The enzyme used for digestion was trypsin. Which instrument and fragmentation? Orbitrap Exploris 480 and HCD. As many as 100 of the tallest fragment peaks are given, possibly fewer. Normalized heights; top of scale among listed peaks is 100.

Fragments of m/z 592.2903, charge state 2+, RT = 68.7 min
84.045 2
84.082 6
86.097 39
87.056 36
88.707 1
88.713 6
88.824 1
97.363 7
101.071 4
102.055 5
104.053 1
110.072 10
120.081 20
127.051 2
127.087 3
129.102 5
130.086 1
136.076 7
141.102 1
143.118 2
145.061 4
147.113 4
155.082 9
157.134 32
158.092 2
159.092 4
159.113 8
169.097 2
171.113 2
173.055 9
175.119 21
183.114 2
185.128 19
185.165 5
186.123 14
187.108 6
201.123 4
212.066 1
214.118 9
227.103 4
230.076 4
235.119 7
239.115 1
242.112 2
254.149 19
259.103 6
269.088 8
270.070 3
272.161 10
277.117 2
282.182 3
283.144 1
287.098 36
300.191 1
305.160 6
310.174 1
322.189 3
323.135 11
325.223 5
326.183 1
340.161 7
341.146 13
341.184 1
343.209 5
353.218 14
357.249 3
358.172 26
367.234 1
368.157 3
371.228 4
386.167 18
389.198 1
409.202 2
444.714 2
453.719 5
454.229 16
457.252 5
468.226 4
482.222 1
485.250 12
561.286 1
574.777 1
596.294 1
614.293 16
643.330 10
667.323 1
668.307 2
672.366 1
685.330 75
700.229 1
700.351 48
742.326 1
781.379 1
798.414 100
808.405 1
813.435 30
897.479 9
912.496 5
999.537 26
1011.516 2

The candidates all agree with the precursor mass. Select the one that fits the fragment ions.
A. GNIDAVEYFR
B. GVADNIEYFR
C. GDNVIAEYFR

The peptide is GDNVIAEYFR (C). Match counts for b and y ions: 4 for A, 4 for B and 11 for C.

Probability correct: 99%
Ions assigned:
175.12 y1
322.19 y2
485.25 y3
614.29 y4
685.33 y5
798.41 y6
897.48 y7
1011.52 y8
173.06 b2
287.10 b3
386.17 b4
158.09 y1-NH3
305.16 y2-NH3
468.23 y3-NH3
667.32 y5-H2O
668.31 y5-NH3
269.09 b3-H2O
270.07 b3-NH3
368.16 b4-H2O
482.22 b5-NH3
145.06 a2
259.10 a3
358.17 a4
186.12 internal NV-CO
214.12 internal NV
230.08 internal DN
84.05 Imm-E-H2O
86.10 Imm-L/I
87.06 Imm-N
102.06 Imm-E
120.08 Imm-F
136.08 Imm-Y
Likely also present: AISVLGWNPAR [z=2] - b2 185.13, b3 272.16, y3 343.21, b4 371.23, y4 457.25, y5 643.33, y6 700.35, y7 813.44, y9 999.54